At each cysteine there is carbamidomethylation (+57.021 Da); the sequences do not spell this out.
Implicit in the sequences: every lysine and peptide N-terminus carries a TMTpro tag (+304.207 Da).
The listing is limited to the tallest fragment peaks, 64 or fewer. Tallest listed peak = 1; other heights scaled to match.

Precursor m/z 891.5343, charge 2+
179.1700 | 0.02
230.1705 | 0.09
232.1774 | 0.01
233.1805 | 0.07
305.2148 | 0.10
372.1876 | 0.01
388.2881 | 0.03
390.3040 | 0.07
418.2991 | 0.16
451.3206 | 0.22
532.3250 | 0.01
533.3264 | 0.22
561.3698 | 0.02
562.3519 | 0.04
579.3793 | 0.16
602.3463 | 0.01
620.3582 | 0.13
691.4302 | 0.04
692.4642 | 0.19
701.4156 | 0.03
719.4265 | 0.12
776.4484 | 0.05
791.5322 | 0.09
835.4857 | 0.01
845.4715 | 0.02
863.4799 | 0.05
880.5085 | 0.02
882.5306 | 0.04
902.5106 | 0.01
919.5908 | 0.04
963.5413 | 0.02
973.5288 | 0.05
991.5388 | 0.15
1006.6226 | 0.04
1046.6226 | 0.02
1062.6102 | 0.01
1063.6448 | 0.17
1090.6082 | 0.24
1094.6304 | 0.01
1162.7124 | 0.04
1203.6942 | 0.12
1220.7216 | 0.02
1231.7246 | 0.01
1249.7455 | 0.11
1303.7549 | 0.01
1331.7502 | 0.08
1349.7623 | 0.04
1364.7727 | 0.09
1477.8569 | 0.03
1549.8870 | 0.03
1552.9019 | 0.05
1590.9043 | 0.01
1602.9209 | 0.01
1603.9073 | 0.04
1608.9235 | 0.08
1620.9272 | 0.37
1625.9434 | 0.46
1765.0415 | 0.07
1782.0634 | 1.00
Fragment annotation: y1+ +K 451.32, y2+ +Q 579.38, y3+ +L 692.46, y4+ +V 791.53, y5+ +Q 919.59, y6+ +S 1006.62, y7+ +G 1063.64, y7++ 532.33, y8+ +V 1162.71, y9+ +S 1249.75, y10+ +D 1364.77, b1+ +I 418.30, b2+ +D 533.33, b3+ +S 620.36, b4+ +V 719.43, b5+ +G 776.45, b6+ +S 863.48, b7+ +Q 991.54, b8+ +V 1090.61, b9+ +L 1203.69, b10+ +Q 1331.75, y2-H2O+ 561.37, y2-NH3+ 562.35, y7-NH3+ 1046.62, y9-H2O+ 1231.72, b3-H2O+ 602.35, b4-H2O+ 701.42, b6-H2O+ 845.47, b7-H2O+ 973.53, a1+ 390.30, a4+ 691.43, a6+ 835.49, a7+ 963.54, a8+ 1062.61, a10+ 1303.75, precursor-H2O++ 882.53, precursor+ 1782.06, internal VGSQ 372.19, cleaved tag 305.21
Plausible peptides:
1) IDSVGSQVLQK: 99%
PTMs: only the fixed ones
Precursor mass error: -0.2 ppm
Intensity explained: 73%
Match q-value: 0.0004
Species: Python bivittatus
Measured neutral mass: 1781.054 Da
Order taken from the database: none

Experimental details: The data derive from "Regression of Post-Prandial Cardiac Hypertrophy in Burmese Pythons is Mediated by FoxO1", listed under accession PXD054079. Species sampled: Python bivittatus. Conditions of this sample: material: heart ventricle tissue; mixed: pooled feeding timepoints (TMT multiplex). Proteolytic enzyme: trypsin. Mass spectrometer used: Q Exactive HF-X. Where isotope peaks gave a fragment's charge, it was converted to its singly charged m/z.